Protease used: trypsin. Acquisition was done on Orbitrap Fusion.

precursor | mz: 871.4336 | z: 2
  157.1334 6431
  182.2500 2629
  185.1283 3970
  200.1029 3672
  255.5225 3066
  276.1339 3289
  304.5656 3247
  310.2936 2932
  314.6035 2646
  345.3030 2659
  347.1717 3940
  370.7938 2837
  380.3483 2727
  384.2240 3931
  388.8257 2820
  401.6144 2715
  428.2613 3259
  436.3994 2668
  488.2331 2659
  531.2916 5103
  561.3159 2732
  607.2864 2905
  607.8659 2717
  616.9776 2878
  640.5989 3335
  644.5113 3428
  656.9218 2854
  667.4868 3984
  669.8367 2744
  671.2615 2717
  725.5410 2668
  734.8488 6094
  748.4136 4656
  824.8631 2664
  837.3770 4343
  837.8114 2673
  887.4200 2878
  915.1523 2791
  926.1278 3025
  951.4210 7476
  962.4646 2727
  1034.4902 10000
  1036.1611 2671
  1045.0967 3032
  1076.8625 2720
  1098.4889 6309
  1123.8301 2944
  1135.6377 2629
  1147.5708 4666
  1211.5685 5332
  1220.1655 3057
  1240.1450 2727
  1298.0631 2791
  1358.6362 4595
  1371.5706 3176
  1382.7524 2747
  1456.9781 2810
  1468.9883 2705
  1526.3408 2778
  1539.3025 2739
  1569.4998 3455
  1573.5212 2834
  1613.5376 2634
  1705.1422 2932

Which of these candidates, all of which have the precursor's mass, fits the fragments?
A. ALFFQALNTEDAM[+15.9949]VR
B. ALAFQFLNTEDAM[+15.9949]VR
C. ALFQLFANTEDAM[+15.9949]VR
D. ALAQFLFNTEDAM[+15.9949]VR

ALAQFLFNTEDAM[+15.9949]VR, option D.

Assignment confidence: near certain, 99%
Peaks accounted for:
a2 157.1334
b2 185.1283
int AQF 347.1717
b4 384.2240
y4-CH4SO 428.2613
b5 531.2916
y5 607.2864
y12-H2O^2 734.8488
y7 837.3770
y8-CH4SO 887.4200
y8 951.4210
y9-CH4SO 1034.4902
y9 1098.4889
y10-CH4SO 1147.5708
y10 1211.5685
y11 1358.6362